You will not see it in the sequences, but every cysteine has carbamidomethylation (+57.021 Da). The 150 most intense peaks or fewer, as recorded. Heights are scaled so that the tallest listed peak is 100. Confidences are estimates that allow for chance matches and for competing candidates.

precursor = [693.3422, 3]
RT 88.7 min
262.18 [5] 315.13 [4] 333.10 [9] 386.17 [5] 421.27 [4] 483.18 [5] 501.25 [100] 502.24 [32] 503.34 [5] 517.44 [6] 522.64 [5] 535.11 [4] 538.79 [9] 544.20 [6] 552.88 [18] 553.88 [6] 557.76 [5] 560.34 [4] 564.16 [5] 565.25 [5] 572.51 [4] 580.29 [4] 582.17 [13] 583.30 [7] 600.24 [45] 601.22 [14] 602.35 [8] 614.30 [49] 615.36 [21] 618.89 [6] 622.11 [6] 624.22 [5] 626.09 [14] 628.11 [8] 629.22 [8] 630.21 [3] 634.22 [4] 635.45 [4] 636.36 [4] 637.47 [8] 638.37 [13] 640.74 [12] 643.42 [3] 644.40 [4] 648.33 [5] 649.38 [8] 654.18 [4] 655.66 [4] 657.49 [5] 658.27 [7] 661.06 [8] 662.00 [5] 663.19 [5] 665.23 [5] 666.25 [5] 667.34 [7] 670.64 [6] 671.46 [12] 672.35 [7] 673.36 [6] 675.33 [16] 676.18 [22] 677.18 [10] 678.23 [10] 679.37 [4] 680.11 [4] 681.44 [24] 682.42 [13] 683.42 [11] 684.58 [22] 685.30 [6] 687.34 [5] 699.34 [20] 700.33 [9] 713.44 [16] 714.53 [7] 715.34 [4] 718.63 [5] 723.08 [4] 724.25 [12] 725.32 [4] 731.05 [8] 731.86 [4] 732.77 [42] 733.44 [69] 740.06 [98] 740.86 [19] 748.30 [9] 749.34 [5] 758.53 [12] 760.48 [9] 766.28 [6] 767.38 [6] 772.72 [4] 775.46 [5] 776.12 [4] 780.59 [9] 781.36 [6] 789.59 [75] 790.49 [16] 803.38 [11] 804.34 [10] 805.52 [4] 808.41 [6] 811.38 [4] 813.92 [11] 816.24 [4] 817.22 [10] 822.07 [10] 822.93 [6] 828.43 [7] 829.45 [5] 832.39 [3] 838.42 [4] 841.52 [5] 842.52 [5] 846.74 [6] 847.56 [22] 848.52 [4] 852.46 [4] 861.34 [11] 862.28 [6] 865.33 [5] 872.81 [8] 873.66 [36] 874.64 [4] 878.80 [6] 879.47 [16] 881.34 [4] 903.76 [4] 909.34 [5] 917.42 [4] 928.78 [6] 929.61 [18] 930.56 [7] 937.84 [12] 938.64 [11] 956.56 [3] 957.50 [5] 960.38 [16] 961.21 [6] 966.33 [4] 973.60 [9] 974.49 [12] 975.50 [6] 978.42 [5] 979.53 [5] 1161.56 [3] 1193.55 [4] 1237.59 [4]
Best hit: GSQIDVVEM[Oxidation]FDQVIPAADK
Assignment confidence: near certain
Modified residues: oxidation on M9
Precursor mass error: +0.5 ppm
Share of listed intensity explained: 39%
Protein: Dihydrolipoyl dehydrogenase (lpdA, P0A9P2)
Protein positions: 198-216
Taxon: Escherichia coli
Neutral mass: 2077.005 Da
Labelled peaks: 262.18 y2 | 333.10 y3 | 614.30 y6 | 713.44 y7 | 841.52 y8 | 956.56 y9 | 626.09 y11²⁺ | 740.06 y13²⁺ | 600.24 b6 | 699.34 b7 | 828.43 b8 | 1237.59 b11 | 732.77 b13²⁺ | 873.66 b16²⁺ | 315.13 y3-H2O | 582.17 b6-H2O | 811.38 b8-NH3 | 501.25 y5 or b5 | 681.44 y12-H2O²⁺ or b7-H2O | 780.59 b14-H2O²⁺ or y14-H2O²⁺ | 789.59 y14²⁺ or b14²⁺ | 601.22 b6 iso1 | 615.36 y6 iso1 | 700.33 b7 iso1 | 714.53 y7 iso1

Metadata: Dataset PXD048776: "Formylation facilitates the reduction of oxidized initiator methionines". Sample source (organism): Escherichia coli. The sample: method: C18 nanoLC, Orbitrap Fusion Lumos, positive mode, DDA CID. Protein cleavage by trypsin. Fragmentation used: CID. MS2 resolution: low (0.5 m/z tolerance).